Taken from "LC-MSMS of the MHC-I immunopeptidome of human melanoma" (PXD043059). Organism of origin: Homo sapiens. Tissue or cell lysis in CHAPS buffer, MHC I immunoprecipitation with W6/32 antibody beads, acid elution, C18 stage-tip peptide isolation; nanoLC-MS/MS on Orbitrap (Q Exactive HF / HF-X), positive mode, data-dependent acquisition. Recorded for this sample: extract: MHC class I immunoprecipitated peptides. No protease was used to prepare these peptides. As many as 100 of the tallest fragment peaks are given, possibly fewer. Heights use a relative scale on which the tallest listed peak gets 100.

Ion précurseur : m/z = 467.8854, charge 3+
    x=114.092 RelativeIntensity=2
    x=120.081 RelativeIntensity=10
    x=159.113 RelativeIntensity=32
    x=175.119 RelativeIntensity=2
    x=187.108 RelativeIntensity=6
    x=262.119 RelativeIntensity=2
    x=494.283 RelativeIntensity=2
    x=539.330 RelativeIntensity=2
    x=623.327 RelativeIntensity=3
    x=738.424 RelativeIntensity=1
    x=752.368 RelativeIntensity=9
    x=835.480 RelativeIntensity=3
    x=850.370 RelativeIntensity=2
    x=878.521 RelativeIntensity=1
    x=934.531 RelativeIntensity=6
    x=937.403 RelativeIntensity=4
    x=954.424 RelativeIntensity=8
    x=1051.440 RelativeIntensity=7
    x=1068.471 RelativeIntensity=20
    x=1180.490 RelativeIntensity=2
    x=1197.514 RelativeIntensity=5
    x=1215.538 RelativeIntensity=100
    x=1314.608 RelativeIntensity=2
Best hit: SVFNSDEERYR
Confidence: 99%
PTMs: none
Calculated monoisotopic mass: 1400.6321 Da
Share of listed intensity explained: 90%
Bonds covered: 8 of 10
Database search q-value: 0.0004
Observed mass: 1400.634 Da
Residues the ladder does not order: S5-D6, R9-Y10
Assignments: imm(F) 120.08; a2+ 159.11; y1+ 175.12; b2+ 187.11; internal-FN 262.12; y3+ 494.28; y4+ 623.33; y5+ 752.37; y6-NH3+ 850.37; y7-NH3+ 937.40; y7+ 954.42; y8-NH3+ 1051.44; y8+ 1068.47; y9+ 1215.54; y10+ 1314.61